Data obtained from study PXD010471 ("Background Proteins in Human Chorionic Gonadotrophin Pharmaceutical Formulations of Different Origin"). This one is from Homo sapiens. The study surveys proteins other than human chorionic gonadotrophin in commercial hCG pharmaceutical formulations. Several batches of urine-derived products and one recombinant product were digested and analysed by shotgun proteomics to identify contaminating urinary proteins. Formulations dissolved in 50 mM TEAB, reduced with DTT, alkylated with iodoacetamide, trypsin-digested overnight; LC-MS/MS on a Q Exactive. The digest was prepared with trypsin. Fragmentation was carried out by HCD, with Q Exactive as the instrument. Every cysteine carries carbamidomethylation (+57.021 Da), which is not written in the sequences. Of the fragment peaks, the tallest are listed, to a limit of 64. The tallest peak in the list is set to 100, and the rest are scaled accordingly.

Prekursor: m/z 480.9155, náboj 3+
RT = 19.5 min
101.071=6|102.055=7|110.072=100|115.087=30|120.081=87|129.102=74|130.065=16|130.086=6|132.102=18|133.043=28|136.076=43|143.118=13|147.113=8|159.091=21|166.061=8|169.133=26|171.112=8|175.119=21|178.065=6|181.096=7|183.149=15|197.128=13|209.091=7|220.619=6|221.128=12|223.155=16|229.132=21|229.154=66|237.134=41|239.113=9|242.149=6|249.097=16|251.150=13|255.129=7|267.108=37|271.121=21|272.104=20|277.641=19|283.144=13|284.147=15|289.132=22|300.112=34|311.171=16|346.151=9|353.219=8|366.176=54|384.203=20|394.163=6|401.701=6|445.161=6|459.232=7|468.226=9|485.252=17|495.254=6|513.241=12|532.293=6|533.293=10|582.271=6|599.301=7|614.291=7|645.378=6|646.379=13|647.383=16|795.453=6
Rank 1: CKPVNTFVHEPL
Estimated probability: 0.98
Other candidates: none found
Molecular formula: C65H101N17O18S
Calculated mass: 1439.7231 Da
Share of listed intensity explained: 43%
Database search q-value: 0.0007
Neutral mass: 1439.725 Da
Peptide ends: one end was not made by the enzyme
Stretches of unproven order: C1-K2, P3-V4, T6-V8, H9-E10
Assignments: imm. H = 110.07; imm. F = 120.08; y2 = 229.15; int. VHE = 366.18; a1 = 133.04; b2 = 289.13; b2-18 = 271.12; int. FVH = 384.20; b2-17 = 272.10; y1 = 132.10; b4 = 485.25; int. PVN = 311.17; int. FVHE = 513.24; b4-17 = 468.23; imm. E = 102.06; b5 = 599.30; b5-17 = 582.27; y4 = 495.25